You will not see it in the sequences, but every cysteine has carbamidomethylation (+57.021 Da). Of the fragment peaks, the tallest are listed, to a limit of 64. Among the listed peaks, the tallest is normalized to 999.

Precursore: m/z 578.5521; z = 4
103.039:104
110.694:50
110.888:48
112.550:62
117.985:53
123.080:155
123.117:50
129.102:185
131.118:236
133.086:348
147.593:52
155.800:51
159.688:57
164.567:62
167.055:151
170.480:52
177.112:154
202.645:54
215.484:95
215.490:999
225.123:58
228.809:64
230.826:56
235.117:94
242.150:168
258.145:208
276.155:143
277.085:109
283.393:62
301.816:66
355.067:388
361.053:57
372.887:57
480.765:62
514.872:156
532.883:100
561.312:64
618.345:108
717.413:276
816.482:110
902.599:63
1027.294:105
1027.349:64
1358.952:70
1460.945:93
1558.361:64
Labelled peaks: 129.102 y1-H2O, 225.123 b2-NH3, 242.150 b2, 258.145 y2-H2O, 276.155 y2, 618.345 y5, 717.413 y6, 816.482 y7
Possible peptides:
* LQVEHLIEM[Oxidation]EDAAVVVKDEK (high, 90%)
Chemical formula: C100H167N25O35S; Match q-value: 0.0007; From protein: Sll1106 protein (sll1106, P74720); Position in protein: 25-44; Species: Synechocystis sp.; Precursor neutral mass: 2310.179 Da

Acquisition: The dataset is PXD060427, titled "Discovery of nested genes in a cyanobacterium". Sample from Synechocystis sp. PCC 6803. Experimental condition: strain: PCC 6803 wild type; material: cells; genotype: wild type carrying rhamnose-inducible FLAG-tagged protein plasmid; medium: CD medium, high-density cultivation; time: 24 h after rhamnose induction; extract: anti-FLAG co-immunoprecipitation eluate. The digest was prepared with trypsin. Spectra from Q Exactive HF. Peaks come from MaxQuant's processed lists, in which most multiply charged fragments are given as 1+.